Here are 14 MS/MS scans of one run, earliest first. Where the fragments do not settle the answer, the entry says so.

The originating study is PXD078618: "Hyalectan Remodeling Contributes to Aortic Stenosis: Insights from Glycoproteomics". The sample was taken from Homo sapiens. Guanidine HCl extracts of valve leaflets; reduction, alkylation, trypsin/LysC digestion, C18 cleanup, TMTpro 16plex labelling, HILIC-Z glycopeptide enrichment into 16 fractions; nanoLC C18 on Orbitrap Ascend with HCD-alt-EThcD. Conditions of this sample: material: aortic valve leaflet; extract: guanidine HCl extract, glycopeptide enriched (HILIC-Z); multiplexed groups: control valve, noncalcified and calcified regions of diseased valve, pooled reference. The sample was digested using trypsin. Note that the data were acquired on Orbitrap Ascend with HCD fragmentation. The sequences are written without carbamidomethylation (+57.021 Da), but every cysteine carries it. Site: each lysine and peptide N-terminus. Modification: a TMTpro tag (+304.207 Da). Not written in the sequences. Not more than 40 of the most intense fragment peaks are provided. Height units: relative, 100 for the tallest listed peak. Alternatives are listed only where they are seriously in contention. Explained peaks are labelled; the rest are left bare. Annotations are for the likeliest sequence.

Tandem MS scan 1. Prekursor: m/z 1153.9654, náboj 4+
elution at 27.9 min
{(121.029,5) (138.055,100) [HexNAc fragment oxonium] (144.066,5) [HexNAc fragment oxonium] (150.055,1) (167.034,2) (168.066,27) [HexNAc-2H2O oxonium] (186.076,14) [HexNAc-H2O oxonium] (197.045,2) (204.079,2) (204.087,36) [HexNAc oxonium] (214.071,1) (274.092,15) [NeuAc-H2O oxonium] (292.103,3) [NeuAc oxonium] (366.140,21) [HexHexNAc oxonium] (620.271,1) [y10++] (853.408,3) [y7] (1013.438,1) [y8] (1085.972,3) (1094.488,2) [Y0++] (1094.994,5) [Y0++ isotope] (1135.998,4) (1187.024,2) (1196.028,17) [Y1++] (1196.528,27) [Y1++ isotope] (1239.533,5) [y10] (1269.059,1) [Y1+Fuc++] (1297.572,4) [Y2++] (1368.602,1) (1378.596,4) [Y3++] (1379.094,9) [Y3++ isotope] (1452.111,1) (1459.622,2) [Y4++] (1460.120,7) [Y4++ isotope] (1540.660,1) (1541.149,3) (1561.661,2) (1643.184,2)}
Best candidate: GPN[+2424.8671]CSEPECPGNCHLR, 0.90
Mods: an N-glycan of composition HexNAc5Hex6Fuc1NeuAc1 on N3

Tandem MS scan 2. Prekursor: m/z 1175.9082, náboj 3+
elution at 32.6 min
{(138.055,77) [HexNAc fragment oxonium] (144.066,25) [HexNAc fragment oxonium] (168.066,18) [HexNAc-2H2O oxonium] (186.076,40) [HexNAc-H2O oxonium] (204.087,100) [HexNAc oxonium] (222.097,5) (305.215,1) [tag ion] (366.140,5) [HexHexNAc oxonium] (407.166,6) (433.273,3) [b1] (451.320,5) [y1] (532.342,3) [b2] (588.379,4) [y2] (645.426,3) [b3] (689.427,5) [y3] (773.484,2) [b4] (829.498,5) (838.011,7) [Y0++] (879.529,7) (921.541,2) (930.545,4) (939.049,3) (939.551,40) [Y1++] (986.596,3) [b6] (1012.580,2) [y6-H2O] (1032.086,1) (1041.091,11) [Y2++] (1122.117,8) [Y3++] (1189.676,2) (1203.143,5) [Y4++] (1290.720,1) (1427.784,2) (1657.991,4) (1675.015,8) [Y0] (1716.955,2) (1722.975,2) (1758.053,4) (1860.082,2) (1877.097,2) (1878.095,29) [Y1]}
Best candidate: QVIQN[+1850.6926]VTHK, 0.90
Mods: an N-glycan of composition HexNAc6Hex3Fuc1 on N5

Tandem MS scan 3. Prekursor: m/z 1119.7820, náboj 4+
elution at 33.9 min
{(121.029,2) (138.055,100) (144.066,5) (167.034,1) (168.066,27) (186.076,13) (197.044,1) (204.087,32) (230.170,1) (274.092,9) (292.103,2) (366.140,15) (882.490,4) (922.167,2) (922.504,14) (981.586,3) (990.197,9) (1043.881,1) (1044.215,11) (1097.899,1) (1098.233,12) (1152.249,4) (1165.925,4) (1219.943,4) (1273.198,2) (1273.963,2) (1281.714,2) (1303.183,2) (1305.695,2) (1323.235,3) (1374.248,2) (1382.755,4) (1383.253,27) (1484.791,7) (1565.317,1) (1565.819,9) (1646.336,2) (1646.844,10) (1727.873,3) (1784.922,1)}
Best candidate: no reliable match

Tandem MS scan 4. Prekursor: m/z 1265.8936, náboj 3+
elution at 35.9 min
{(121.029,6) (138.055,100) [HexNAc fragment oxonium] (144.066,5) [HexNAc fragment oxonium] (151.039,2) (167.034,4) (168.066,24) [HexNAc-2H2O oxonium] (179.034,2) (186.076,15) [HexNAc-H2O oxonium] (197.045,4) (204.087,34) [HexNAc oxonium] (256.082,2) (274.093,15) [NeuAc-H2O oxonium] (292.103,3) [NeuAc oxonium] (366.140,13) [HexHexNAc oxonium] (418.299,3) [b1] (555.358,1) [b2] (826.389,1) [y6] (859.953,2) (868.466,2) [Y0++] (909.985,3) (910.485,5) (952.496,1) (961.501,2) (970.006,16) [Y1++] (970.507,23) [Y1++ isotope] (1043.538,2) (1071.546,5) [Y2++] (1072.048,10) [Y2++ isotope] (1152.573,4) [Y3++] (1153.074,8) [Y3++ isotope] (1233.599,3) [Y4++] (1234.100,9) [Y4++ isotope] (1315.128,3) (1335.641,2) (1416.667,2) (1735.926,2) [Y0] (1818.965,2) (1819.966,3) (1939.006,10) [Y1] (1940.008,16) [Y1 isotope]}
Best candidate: IHQN[+2059.7349]ITYQVCR, 0.90
Mods: an N-glycan of composition HexNAc4Hex5Fuc1NeuAc1 on N4

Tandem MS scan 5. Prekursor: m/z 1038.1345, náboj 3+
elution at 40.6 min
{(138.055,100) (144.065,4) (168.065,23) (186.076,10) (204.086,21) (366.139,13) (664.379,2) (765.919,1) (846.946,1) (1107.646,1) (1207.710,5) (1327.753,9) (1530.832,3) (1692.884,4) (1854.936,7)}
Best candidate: unassigned

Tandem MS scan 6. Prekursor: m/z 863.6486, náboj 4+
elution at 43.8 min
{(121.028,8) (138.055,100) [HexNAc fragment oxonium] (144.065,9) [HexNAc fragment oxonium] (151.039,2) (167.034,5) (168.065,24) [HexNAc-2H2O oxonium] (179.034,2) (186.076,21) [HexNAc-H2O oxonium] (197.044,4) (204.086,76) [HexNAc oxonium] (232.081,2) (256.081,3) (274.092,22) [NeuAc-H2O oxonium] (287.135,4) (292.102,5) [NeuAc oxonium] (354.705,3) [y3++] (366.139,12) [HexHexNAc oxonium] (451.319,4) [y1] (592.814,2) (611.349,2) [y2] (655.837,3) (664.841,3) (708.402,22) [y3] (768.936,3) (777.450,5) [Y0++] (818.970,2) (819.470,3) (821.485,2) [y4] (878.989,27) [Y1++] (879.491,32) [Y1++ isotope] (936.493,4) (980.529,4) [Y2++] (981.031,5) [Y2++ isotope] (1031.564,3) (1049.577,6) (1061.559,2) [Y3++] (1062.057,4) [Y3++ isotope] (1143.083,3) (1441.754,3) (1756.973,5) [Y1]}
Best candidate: GGNVTLPCK, glycosylated (about 1898 Da of glycan, composition uncertain), 0.90

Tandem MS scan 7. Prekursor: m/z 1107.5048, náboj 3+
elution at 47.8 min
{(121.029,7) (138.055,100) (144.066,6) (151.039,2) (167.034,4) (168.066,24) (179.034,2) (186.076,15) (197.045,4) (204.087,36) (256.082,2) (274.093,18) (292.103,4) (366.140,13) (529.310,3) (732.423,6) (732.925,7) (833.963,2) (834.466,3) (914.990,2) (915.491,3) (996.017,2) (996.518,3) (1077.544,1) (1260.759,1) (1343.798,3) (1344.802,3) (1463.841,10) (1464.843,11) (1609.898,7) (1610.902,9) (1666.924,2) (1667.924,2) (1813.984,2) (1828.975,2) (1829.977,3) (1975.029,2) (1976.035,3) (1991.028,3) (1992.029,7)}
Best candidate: not identified

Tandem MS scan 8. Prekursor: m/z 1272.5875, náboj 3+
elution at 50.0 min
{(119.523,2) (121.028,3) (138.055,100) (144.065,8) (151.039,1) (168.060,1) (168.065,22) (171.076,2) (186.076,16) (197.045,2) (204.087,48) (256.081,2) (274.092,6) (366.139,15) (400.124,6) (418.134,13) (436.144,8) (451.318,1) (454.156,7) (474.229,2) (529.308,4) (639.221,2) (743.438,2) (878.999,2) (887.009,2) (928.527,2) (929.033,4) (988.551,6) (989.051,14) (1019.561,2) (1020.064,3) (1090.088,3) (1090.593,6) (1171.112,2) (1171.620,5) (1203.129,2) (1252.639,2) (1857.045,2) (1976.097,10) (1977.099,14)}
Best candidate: unidentified

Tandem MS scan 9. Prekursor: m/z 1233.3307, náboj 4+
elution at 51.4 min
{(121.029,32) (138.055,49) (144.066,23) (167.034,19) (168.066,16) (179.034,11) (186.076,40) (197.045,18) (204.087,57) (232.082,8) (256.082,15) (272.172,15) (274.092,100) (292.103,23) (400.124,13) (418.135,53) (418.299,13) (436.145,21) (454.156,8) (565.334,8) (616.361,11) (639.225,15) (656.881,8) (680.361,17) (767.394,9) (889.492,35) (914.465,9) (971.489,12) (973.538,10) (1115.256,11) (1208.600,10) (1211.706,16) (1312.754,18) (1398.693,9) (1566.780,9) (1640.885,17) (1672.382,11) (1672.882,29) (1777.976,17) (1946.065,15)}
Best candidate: unknown

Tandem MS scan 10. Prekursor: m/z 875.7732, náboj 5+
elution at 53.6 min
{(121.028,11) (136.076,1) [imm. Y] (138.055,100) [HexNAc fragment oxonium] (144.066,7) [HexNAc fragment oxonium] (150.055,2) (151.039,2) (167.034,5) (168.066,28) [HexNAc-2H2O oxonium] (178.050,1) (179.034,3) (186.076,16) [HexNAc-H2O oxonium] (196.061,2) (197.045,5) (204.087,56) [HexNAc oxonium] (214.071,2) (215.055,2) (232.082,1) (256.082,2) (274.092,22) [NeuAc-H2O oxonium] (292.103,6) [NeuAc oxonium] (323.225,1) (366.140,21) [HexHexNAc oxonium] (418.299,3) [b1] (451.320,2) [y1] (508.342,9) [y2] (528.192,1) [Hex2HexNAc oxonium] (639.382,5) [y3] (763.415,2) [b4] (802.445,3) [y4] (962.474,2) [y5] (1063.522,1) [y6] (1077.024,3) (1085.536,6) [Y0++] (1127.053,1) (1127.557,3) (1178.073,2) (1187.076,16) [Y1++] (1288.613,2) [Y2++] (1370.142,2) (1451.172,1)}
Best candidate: ISEEN[+2204.7724]ETTCYMGK, 0.90
Mods: an N-glycan of composition HexNAc4Hex5NeuAc2 on N5

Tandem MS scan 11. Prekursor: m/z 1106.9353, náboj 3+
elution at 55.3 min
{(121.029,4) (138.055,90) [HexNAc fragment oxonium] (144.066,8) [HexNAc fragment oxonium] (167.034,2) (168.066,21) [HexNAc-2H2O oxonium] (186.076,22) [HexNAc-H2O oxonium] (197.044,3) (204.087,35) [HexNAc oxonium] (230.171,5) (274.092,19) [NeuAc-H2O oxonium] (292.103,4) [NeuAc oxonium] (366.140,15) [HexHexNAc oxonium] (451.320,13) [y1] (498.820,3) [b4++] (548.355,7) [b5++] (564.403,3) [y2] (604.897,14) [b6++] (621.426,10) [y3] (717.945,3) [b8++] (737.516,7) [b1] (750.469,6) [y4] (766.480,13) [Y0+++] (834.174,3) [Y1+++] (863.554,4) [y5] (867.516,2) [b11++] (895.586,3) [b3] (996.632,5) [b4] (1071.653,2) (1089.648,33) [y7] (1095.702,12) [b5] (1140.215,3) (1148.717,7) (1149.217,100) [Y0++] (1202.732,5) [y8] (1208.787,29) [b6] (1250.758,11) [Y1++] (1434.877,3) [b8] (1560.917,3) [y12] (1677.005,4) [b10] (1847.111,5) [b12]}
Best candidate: KSATVIPEIEGIK plus O-linked sugar of composition HexNAc2Hex2NeuAc1 (+1021.360 Da), site not determined, 0.90

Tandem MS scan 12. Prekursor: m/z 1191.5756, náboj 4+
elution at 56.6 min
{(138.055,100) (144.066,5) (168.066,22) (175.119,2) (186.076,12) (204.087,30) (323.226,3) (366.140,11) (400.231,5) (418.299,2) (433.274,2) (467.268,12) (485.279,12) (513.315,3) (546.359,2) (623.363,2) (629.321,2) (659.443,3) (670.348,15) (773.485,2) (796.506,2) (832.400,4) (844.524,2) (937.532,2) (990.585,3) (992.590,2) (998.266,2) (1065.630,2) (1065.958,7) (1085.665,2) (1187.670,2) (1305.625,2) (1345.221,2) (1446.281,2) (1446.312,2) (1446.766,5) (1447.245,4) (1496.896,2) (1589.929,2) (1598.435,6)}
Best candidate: unidentified

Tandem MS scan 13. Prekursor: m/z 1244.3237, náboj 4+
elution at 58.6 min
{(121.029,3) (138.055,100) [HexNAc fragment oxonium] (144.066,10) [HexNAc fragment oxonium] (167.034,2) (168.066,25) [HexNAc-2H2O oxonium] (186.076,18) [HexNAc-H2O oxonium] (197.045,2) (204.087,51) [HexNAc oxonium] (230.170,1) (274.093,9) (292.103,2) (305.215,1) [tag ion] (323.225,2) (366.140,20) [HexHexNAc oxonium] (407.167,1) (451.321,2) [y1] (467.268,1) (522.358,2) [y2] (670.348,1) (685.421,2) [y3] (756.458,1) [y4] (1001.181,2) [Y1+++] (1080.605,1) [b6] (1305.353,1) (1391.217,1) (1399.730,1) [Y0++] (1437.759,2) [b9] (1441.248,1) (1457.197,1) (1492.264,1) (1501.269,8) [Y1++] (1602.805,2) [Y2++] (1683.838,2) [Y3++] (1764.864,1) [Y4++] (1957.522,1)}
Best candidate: YELRVDLEDFENNTAYAK plus an N-glycan near 2175 Da; its composition is open, taking the precursor as the M+1 isotope peak, 0.90

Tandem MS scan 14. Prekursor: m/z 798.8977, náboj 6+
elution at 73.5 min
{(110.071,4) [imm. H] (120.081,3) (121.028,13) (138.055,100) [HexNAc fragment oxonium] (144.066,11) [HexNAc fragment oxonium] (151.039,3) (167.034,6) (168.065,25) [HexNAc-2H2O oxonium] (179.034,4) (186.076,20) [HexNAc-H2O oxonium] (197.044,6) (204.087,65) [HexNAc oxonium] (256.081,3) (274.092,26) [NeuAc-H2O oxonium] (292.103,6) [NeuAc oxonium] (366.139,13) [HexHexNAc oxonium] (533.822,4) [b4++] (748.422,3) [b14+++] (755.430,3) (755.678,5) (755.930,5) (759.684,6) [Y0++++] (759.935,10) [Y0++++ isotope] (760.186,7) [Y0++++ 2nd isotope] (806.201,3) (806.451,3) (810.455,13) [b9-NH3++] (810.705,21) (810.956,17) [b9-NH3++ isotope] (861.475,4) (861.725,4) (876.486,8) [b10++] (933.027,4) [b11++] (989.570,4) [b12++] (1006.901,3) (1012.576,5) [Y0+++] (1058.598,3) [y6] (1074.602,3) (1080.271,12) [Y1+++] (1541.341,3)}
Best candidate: VDKDLQSLEDILHQVEN[+1751.6242]K via the M+1 peak, 0.90
Mods: an N-glycan of composition HexNAc4Hex4NeuAc1 on N17